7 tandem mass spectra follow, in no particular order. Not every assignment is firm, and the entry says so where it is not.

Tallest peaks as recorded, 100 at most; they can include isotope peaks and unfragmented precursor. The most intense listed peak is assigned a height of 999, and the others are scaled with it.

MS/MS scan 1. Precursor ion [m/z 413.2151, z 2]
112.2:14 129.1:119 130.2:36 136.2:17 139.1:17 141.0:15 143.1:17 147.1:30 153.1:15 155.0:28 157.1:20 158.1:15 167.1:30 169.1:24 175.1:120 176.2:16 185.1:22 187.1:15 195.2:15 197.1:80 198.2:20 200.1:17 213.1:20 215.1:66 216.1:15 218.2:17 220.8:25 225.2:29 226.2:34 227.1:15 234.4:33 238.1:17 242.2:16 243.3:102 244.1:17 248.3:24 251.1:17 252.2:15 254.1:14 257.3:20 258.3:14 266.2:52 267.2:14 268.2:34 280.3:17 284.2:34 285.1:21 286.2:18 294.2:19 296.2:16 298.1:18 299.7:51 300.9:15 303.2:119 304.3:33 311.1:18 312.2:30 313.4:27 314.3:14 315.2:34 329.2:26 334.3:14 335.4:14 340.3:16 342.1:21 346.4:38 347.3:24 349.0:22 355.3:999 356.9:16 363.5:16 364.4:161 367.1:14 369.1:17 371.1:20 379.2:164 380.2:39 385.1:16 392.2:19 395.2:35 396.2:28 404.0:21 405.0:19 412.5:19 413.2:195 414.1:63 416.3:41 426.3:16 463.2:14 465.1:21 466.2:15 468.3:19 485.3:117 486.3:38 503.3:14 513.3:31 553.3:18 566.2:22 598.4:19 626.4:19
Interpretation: none found

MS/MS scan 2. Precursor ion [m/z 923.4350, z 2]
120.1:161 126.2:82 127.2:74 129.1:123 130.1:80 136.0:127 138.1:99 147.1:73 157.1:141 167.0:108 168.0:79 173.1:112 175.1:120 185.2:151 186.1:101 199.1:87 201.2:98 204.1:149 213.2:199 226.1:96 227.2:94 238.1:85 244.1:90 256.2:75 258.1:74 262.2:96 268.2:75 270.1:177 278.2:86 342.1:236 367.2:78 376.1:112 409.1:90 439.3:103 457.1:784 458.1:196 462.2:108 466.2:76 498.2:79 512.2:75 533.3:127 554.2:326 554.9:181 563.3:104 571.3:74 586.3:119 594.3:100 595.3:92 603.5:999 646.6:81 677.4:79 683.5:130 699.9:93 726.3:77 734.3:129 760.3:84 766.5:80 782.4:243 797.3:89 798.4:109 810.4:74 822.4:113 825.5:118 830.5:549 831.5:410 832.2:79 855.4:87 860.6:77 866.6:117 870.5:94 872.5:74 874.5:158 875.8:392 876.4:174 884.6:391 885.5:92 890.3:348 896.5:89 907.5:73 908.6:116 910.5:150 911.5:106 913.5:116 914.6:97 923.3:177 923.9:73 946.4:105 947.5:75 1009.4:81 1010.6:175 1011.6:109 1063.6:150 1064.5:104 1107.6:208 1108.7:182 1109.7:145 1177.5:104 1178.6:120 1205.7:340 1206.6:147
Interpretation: ALPDEDPPT(+79.97)PSIASLSR
Certainty: good
Could also be: ALPDEDPPTPS(+79.97)IASLSR, speculative
Precursor error: -0.2 ppm
Bonds covered: 8 of 16
Taxon: Homo sapiens
Fragment ions (best match): 157.1 a2 or y1-H2O, 167.0 b2-H2O, 175.1 y1, 185.2 b2, 262.2 y2, 457.1 y9-H3PO4^2, 462.2 y4, 498.2 a5, 533.3 y5, 603.5 y11^2, 646.6 y6, 830.5 y8, 874.5 parent-H3PO4^2, 913.5 y9-H3PO4, 1010.6 y10-H3PO4, 1107.6 y11-H3PO4, 1205.7 y11, 1206.6 y11 13C

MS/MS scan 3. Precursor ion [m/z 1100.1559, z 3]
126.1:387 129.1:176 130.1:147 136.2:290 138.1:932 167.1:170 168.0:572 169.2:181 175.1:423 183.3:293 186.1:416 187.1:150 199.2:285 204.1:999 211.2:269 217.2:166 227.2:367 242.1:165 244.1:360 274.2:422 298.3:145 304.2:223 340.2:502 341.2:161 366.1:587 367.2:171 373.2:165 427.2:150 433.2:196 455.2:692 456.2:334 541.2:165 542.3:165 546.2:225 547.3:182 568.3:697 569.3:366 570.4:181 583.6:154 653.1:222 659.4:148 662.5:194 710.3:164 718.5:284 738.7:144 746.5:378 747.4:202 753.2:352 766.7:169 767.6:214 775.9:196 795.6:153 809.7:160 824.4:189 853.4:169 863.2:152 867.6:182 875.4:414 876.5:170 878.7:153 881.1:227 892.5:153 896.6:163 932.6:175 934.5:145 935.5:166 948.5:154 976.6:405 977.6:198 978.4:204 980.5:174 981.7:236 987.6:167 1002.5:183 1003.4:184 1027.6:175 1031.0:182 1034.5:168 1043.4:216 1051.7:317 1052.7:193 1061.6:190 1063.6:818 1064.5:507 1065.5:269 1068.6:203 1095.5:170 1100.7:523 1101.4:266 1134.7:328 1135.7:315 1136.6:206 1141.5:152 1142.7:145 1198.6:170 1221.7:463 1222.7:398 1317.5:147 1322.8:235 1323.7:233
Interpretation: LPELDPRGS(+79.97)DEENLDSETSASTESLLEER
Certainty: good
Could also be: LPELDPRGSDEENLDS(+79.97)ETSASTESLLEER, speculative
Precursor error: +1.5 ppm
Bonds covered: 16 of 28
Taxon: Homo sapiens
Fragment ions (best match): 175.1 y1, 183.3 a2, 211.2 b2, 217.2 y3^2, 304.2 y2, 340.2 b3, 433.2 y3, 546.2 y4, 568.3 b5, 659.4 y5, 746.5 y6, 747.4 y6 13C, 875.4 y7, 876.5 y7 13C, 881.1 b15^2, 976.6 y8, 977.6 y8 13C, 1063.6 y9, 1064.5 y9 13C, 1134.7 y10, 1221.7 y11, 1222.7 y11 13C, 1322.8 y12, 1323.7 y12 13C

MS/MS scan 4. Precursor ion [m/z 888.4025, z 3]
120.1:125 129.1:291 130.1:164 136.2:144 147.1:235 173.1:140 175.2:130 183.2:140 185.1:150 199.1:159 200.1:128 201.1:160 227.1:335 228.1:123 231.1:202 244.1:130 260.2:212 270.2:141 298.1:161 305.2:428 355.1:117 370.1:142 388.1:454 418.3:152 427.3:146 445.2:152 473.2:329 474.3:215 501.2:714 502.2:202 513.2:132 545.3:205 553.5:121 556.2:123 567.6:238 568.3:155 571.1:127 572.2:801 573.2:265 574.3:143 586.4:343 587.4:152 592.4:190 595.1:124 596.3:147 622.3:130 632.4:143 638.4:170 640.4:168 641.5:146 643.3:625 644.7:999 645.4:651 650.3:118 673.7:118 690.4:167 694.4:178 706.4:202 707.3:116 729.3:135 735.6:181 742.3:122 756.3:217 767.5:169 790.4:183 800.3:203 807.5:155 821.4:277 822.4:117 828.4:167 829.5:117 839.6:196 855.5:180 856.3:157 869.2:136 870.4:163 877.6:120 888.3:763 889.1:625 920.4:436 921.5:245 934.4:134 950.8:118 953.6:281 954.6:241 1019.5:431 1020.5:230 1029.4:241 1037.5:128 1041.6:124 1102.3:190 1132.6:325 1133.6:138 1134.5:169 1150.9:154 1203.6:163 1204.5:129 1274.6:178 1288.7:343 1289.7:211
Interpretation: SLPDSASPAGS(+79.97)PEVPGPC(+57.02)SSSAGLDLK
Certainty: fair
Could also be: SLPDSAS(+79.97)PAGSPEVPGPC(+57.02)SSSAGLDLK, speculative
Taxon: Homo sapiens
Fragment ions (best match): 129.1 y1-H2O, 147.1 y1, 173.1 a2, 183.2 b2-H2O, 201.1 b2, 260.2 y2, 270.2 a3, 298.1 b3, 545.3 y5, 640.4 b7-H2O, 644.7 y13^2, 694.4 y14^2, 790.4 y8, 807.5 y16^2, 877.6 y9, 1037.5 y10, 1134.5 y11, 1288.7 y13 or y26^2

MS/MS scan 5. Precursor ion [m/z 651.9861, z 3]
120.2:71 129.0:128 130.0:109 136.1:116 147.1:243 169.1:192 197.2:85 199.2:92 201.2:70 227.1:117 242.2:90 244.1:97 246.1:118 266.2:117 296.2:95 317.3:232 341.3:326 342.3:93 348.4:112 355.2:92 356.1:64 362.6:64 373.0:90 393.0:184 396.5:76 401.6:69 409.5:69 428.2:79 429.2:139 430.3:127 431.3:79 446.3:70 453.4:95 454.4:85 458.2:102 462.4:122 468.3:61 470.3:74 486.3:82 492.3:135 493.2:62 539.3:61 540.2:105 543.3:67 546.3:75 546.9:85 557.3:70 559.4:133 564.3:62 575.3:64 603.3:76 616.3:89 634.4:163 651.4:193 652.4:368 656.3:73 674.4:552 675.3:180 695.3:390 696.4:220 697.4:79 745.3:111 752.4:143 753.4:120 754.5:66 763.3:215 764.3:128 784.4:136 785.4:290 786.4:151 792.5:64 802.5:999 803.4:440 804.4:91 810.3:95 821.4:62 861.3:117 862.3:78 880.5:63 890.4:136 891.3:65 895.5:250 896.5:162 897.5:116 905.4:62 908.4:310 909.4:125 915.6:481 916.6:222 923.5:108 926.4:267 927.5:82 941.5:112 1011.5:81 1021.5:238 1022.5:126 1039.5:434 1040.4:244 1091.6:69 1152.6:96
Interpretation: KETSPES(+79.97)SLIQDEIAVK
Certainty: tentative
Could also be: KETS(+79.97)PESSLIQDEIAVK, tentative; KET(+79.97)SPESSLIQDEIAVK, speculative
Taxon: Homo sapiens
Fragment ions (best match): 147.1 y1, 246.1 y2, 317.3 y3, 341.3 b3-H2O, 428.2 b4-H2O, 430.3 y4, 446.3 b4, 458.2 y8^2, 543.3 b5, 559.4 y5, 674.4 y6, 675.3 y6 13C, 784.4 y7-H2O, 785.4 y7-NH3, 786.4 y7-NH3 13C, 802.5 y7, 803.4 y7 13C, 821.4 b7-H2O, 895.5 b16-H2O^2, 908.4 b8-H2O, 909.4 b8-H2O 13C, 915.6 y8, 916.6 y8 13C, 926.4 b8, 927.5 b8 13C, 941.5 b9-H3PO4, 1021.5 b9-H2O, 1022.5 b9-H2O 13C, 1039.5 b9, 1040.4 b9 13C, 1152.6 b10

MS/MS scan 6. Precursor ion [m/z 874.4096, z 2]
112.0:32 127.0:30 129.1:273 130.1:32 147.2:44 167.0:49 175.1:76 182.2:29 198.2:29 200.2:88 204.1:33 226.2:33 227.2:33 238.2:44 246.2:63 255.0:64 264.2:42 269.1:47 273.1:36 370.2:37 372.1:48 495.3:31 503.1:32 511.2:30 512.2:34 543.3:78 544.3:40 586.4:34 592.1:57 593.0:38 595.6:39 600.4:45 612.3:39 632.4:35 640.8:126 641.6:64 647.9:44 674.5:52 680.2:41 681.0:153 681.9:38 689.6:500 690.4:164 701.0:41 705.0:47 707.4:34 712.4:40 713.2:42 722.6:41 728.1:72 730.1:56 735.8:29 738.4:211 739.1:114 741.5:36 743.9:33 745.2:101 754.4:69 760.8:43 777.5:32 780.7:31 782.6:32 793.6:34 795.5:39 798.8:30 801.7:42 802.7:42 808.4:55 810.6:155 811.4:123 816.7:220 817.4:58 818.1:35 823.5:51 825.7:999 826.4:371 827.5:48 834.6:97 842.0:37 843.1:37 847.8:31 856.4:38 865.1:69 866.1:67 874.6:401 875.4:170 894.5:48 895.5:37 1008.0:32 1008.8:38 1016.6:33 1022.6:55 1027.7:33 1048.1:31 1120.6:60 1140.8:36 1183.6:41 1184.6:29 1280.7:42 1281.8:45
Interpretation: GSQPPPAAESQSS(+79.97)LRR
Certainty: fair
Could also be: GSQPPPAAESQS(+79.97)SLRR, speculative
Taxon: Homo sapiens
Fragment ions (best match): 127.0 b2-H2O, 175.1 y1, 255.0 b3-H2O, 273.1 b3, 370.2 b4, 600.4 y5-H3PO4, 640.8 y12-H3PO4^2, 681.0 y12-H2O^2, 689.6 y13-H3PO4^2 or y12^2, 738.4 y13^2 or b15-H3PO4^2, 808.4 y6-H2O, 817.4 b9-H2O, 825.7 parent-H3PO4^2, 826.4 y6, 827.5 y6 13C, 1120.6 b12-NH3, 1183.6 y11-H3PO4, 1280.7 y12-H3PO4

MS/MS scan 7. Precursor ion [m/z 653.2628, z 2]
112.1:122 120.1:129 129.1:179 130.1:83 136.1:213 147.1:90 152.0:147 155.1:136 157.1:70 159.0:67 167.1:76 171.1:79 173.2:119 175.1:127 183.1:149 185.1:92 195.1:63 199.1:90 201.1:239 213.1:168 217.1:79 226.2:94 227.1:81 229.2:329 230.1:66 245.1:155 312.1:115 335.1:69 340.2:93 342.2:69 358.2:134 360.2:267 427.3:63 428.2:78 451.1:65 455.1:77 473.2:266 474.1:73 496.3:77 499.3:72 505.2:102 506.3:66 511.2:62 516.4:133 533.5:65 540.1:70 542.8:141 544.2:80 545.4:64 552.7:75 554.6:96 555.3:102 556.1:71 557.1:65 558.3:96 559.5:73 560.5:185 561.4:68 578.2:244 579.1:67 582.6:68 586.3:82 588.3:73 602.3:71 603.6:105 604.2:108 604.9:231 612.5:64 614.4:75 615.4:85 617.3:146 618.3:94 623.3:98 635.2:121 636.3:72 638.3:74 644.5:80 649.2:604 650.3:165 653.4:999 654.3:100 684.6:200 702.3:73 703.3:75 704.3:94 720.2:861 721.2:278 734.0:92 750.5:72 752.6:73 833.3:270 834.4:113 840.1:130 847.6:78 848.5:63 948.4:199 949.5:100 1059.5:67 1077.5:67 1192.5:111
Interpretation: LDEDLAAY(+79.97)C(+57.02)R
Certainty: firm
Precursor error: +0.2 ppm
Bonds covered: 9 of 9
Taxon: Homo sapiens
Fragment ions: 157.1 y1-H2O, 175.1 y1, 201.1 a2, 229.2 b2, 335.1 y2, 340.2 b3-H2O, 358.2 b3, 455.1 b4-H2O, 473.2 b4, 474.1 b4 13C, 578.2 y3, 579.1 y3 13C, 586.3 b5, 644.5 parent-H2O^2, 649.2 y4, 650.3 y4 13C, 720.2 y5, 721.2 y5 13C, 833.3 y6, 834.4 y6 13C, 948.4 y7, 949.5 y7 13C, 1059.5 y8-H2O, 1077.5 y8, 1192.5 y9

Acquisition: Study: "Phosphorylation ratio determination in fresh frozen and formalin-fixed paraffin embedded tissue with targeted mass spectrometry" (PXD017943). Sample origin: Homo sapiens. Instrument | Orbitrap Fusion Lumos. Fragment m/z values are accurate only to about 0.5.